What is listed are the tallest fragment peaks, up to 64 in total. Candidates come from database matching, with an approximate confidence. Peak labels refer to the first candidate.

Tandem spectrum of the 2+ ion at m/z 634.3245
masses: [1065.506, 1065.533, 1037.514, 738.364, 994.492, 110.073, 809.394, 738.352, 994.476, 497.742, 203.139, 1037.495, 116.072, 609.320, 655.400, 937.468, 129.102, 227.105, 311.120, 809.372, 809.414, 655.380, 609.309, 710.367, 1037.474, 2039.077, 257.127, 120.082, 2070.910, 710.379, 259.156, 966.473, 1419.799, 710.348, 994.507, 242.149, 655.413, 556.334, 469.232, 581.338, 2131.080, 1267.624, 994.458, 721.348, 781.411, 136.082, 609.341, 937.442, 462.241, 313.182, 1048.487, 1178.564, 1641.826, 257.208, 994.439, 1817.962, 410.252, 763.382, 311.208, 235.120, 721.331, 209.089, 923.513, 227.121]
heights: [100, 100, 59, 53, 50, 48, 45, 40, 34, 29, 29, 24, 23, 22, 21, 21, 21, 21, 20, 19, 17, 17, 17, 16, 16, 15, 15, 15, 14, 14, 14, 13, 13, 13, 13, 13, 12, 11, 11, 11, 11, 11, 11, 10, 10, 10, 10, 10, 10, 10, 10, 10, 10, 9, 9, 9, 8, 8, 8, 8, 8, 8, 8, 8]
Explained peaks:
120.082: immonium F
203.139: y2
242.149: internal GAL
257.127: internal AQG
313.182: y4-18
462.241: b4
469.232: b8^2
497.742: b9^2
609.309: b5
710.367: a6
721.331: b6-17
738.352: b6
809.394: b7
937.442: b8
966.473: a9
994.476: b9
1037.514: a10
1048.487: b10-17
1065.506: b10
1178.564: b11
1267.624: precursor
Best hit: RFASFEAQGALA
Confidence: 99%
PTMs: none | Calculated mass: 1266.6357 Da | Precursor error: -1.0 ppm | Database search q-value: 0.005 | Protein: HLA class II histocompatibility antigen, DR alpha chain (HLA-DRA, P01903) | Taxon: Homo sapiens

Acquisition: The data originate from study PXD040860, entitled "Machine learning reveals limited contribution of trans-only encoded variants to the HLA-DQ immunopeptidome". The analysed material came from Homo sapiens. The sample: run type: fraction series; strain: IHW09100; material: HLA-homozygous B lymphoblastoid cells; medium: RPMI with 15% fetal bovine serum and sodium pyruvate; extract: HLA-DQ-bound peptides (SPVL3 antibody affinity eluate); fraction: RP-HPLC fraction 21. Digestion: none; peptides measured without protease treatment. Data were collected on TripleTOF 5600.